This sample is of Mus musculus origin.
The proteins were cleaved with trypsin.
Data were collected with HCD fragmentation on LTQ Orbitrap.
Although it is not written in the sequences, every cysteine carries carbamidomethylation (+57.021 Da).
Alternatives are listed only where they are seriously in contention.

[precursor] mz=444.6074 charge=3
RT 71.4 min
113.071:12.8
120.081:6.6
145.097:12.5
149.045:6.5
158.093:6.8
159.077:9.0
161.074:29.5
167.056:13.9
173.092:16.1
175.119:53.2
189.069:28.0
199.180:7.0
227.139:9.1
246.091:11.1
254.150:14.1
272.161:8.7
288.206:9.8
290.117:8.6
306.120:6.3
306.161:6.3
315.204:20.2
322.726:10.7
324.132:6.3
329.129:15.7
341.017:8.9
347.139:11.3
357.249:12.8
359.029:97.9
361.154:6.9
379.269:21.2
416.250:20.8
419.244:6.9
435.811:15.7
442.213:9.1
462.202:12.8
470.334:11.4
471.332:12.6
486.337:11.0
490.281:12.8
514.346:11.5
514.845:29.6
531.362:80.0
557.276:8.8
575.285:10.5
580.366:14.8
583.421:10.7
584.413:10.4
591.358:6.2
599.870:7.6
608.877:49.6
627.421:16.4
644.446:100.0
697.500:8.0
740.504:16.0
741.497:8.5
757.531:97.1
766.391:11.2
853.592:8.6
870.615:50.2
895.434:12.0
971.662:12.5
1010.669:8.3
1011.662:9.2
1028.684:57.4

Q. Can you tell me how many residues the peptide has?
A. Residues: 10.

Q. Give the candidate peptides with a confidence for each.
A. (me2)-EM(ox)K(me2)NLLSK(me2)LR
Posterior probability: 90%

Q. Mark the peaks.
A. 175.119 (y1) | 288.206 (y2) | 531.362 (y4) | 644.446 (y5) | 322.726 (y5++) | 757.531 (y6) | 379.269 (y6++) | 575.285 (b4) | 158.093 (y1-NH3) | 627.421 (y5-NH3) | 740.504 (y6-NH3) | 1010.669 (y8-NH3) | 557.276 (b4-H2O) | 357.249 (internal-LSK(me2)) | 470.334 (internal-LLSK(me2))